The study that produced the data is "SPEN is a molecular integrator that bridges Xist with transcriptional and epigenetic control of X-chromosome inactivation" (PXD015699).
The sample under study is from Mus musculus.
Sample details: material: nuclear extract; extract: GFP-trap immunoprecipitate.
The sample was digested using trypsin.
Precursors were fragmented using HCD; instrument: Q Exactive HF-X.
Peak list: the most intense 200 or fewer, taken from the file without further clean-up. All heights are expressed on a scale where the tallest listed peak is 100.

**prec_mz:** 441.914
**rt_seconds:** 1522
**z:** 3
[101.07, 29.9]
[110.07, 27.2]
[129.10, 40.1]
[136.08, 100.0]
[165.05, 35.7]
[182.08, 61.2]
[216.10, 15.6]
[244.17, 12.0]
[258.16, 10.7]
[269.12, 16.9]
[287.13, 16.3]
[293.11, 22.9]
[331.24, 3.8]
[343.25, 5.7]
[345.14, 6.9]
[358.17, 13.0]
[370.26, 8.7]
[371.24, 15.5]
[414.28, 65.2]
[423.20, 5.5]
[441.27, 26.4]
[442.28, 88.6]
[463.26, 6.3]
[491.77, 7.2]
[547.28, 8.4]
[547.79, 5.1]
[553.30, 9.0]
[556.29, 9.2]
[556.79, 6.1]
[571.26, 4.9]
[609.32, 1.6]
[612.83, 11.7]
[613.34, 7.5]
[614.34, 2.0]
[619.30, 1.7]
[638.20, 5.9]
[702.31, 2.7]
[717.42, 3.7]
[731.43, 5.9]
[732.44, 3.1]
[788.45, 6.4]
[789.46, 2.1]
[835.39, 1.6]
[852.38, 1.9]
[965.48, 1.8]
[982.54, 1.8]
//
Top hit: VLEGHAEKEALK
Posterior probability: 90%
Theoretical neutral mass: 1322.7194 Da
Share of listed intensity explained: 20%
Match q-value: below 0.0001
Taxon: Mus musculus
Neutral mass: 1322.720 Da
Order taken from the database: E7-E9, A10-K12
Fragment matches:
mz,ion
331.24,y(3)
717.42,y(6)
788.45,y(7)
463.26,y(8)^2
982.54,y(9)
491.77,y(9)^2
556.29,y(10)^2
612.83,y(11)^2
129.10,y(1)-H2O
547.28,y(10)-H2O^2
110.07,H immonium
547.79,y(10)-H2O^2 iso1
556.79,y(10)^2 iso1
613.34,y(11)^2 iso1
789.46,y(7) iso1